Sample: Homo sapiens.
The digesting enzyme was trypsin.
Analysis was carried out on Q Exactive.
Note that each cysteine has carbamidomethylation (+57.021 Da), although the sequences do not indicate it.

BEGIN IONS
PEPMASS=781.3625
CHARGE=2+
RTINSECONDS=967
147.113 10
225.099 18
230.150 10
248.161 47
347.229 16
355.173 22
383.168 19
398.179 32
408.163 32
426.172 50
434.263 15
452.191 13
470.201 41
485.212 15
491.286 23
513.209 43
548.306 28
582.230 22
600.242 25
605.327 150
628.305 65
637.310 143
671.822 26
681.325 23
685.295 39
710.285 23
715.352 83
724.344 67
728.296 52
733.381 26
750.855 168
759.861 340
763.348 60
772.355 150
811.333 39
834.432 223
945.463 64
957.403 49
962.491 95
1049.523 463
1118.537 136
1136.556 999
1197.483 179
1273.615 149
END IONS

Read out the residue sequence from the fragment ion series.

The precursor ion (m/z 781.3625, charge 2+) has a neutral mass of 1560.710 Da.

y series, C-terminal end first, starting from the mass of water plus a proton (19.018):
y1 147.113: +128.095 = K
y2 248.161: +101.048 = T
y3 347.229: +99.068 = V
y4 434.263: +87.034 = S
y5 491.286: +57.023 = G
y6 548.306: +57.020 = G
y7 605.327: +57.021 = G
y8 733.381: +128.054 = Q
y9 834.432: +101.051 = T
y10 962.491: +128.059 = Q
y11 1049.523: +87.032 = S
y12 1136.556: +87.033 = S
y13 1273.615: +137.059 = H
Interval from the last y ion to the full peptide (MH+): 288.10 = perhaps C(+57.02) + Q (order unknown)

b series, read from the N-terminus, starting from a proton (1.007):
b? 426.172: +425.165 = a gap of unknown composition
b? 513.209: +87.037 = S
b? 600.242: +87.033 = S
b? 728.296: +128.054 = Q
b? 957.403: +229.107 = perhaps Q + T (order unknown)

The steps fix [gap 288.10]HSSQTQGGGSVTK, where a mass stands for residues that they leave open.

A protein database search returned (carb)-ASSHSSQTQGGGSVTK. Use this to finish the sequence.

(carb)-ASS accounts for the 288.10 gap (calc. 288.107).
The whole peptide comes to 1560.713 Da, against 1560.710 measured.

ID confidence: 90%
What each peak is: 147.113 = y1 | 225.099 = internal SH | 230.150 = y2-H2O | 248.161 = y2 | 347.229 = y3 | 398.179 = a4 | 408.163 = b4-H2O | 426.172 = b4 | 434.263 = y4 | 470.201 = b9-H2O(2+) | 485.212 = a5 | 491.286 = y5 | 513.209 = b5 | 548.306 = y6 | 582.230 = b6-H2O | 600.242 = b6 | 605.327 = y7 | 628.305 = y13-H2O(2+) | 637.310 = y13(2+) | 671.822 = y14-H2O(2+) | 710.285 = b7-H2O | 724.344 = y15(2+) | 728.296 = b7 | 733.381 = y8 | 772.355 = parent-H2O(2+) | 811.333 = b8-H2O | 834.432 = y9 | 945.463 = y10-NH3 | 957.403 = b9 | 962.491 = y10 | 1049.523 = y11 | 1118.537 = y12-H2O | 1136.556 = y12 | 1197.483 = b13-H2O | 1273.615 = y13